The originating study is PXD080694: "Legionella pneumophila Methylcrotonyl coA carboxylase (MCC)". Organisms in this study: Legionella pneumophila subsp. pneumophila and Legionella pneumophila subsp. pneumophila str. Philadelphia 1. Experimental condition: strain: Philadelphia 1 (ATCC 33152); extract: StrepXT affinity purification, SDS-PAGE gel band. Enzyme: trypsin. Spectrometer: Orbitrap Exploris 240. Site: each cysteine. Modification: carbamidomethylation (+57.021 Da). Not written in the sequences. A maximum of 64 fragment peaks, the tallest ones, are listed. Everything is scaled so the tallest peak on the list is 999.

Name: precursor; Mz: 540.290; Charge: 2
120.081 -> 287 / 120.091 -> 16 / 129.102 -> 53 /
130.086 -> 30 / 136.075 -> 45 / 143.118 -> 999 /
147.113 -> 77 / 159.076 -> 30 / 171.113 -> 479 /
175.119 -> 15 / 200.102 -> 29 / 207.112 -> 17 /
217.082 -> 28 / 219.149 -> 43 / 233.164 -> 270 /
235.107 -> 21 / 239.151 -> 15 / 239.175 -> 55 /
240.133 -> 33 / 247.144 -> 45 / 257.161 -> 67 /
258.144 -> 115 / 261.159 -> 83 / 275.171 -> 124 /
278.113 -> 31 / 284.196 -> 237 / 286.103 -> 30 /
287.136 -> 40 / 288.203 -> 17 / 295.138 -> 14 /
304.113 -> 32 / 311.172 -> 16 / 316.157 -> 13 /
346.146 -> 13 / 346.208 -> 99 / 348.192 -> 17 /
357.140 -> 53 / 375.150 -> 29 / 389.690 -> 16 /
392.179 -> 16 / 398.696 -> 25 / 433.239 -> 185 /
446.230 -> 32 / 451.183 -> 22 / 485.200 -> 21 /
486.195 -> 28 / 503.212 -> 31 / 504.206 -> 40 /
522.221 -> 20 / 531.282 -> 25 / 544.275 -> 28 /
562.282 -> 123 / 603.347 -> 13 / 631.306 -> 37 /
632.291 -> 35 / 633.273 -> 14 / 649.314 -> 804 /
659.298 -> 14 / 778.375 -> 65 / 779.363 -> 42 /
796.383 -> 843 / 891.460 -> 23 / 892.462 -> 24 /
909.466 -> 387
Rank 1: GILFSESAQK
Reliability: 0.99
Also possible: -
Modified residues: none; Elemental formula: C48H78N12O16; Theoretical neutral mass: 1078.5659 Da; Share of listed intensity explained: 91%; Bond coverage: 8 of 9; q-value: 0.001; Protein match: Propionyl CoA carboxylase beta subunit (lpg1827, Q5ZUH1); Organism: Legionella pneumophila; Cleavage: one end was not made by the enzyme
Fragment ions:
120.081 -> 287 imm F / 120.091 -> 16 none / 129.102 -> 53 y(1)-18 /
130.086 -> 30 y(1)-17 / 136.075 -> 45 none / 143.118 -> 999 a(2) /
147.113 -> 77 y(1) / 159.076 -> 30 SA internal / 171.113 -> 479 b(2) /
175.119 -> 15 none / 200.102 -> 29 AQ internal / 207.112 -> 17 FS-28 internal /
217.082 -> 28 SE internal / 219.149 -> 43 none / 233.164 -> 270 LF-28 internal /
235.107 -> 21 FS internal / 239.151 -> 15 none / 239.175 -> 55 none /
240.133 -> 33 none / 247.144 -> 45 none / 257.161 -> 67 y(2)-18 /
258.144 -> 115 y(2)-17 / 261.159 -> 83 LF internal / 275.171 -> 124 y(2) /
278.113 -> 31 none / 284.196 -> 237 b(3) / 286.103 -> 30 SES-18 internal /
287.136 -> 40 SAQ internal / 288.203 -> 17 none / 295.138 -> 14 none /
304.113 -> 32 SES internal / 311.172 -> 16 none / 316.157 -> 13 y(6)-18^2 /
346.146 -> 13 none / 346.208 -> 99 y(3) / 348.192 -> 17 LFS internal /
357.140 -> 53 none / 375.150 -> 29 SESA internal / 389.690 -> 16 y(7)-18^2 /
392.179 -> 16 none / 398.696 -> 25 y(7)^2 / 433.239 -> 185 y(4) /
446.230 -> 32 y(8)-18^2 / 451.183 -> 22 FSES internal / 485.200 -> 21 none /
486.195 -> 28 none / 503.212 -> 31 none / 504.206 -> 40 none /
522.221 -> 20 none / 531.282 -> 25 parent-18^2 / 544.275 -> 28 y(5)-18 /
562.282 -> 123 y(5) / 603.347 -> 13 none / 631.306 -> 37 y(6)-18 /
632.291 -> 35 y(6)-17 / 633.273 -> 14 none / 649.314 -> 804 y(6) /
659.298 -> 14 none / 778.375 -> 65 y(7)-18 / 779.363 -> 42 y(7)-17 /
796.383 -> 843 y(7) / 891.460 -> 23 y(8)-18 / 892.462 -> 24 y(8)-18 13C /
909.466 -> 387 y(8)